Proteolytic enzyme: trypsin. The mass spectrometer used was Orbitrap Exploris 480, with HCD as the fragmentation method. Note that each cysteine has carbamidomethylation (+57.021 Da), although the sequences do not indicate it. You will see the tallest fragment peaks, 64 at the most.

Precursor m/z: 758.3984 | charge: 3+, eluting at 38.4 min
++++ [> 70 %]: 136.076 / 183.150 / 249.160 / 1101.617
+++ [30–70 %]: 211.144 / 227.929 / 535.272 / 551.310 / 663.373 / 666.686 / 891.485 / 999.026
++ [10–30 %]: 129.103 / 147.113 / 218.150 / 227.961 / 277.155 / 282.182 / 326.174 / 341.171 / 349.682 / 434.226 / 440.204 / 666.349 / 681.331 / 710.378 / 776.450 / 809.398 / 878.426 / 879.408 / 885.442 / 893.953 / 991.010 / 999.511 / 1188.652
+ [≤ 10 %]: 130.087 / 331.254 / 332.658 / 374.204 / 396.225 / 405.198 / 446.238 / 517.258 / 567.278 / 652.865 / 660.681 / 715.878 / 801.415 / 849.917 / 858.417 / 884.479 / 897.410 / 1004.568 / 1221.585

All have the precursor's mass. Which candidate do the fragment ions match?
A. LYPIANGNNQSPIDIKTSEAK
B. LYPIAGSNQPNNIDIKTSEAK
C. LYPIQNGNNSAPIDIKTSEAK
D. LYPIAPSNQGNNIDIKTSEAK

LYPIANGNNQSPIDIKTSEAK, candidate A. Matched fragment ions of the b and y series: 19 for A, 14 for B, 15 for C and 14 for D.

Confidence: secure, 99%
Labelled peaks:
129.103: y1-H2O
130.087: y1-NH3
136.076: imm(Y)
147.113: y1
183.150: int(PI-CO)
211.144: int(PI)
218.150: y2
249.160: a2
277.155: b2
282.182: int(PIA)
326.174: int(PID)
374.204: b3
396.225: int(PIAN)
434.226: y4
446.238: y8^2+
517.258: y5-H2O
535.272: y5
551.310: y10^2+
663.373: y6
666.349: y19^3+
666.686: y19^3+ iso1
715.878: y13^2+
776.450: y7
801.415: y15^2+
849.917: y16-NH3^2+
858.417: y16^2+
885.442: y17-NH3^2+
891.485: y8
893.953: y17^2+
999.026: y19^2+
1004.568: y9
1101.617: y10
1188.652: y11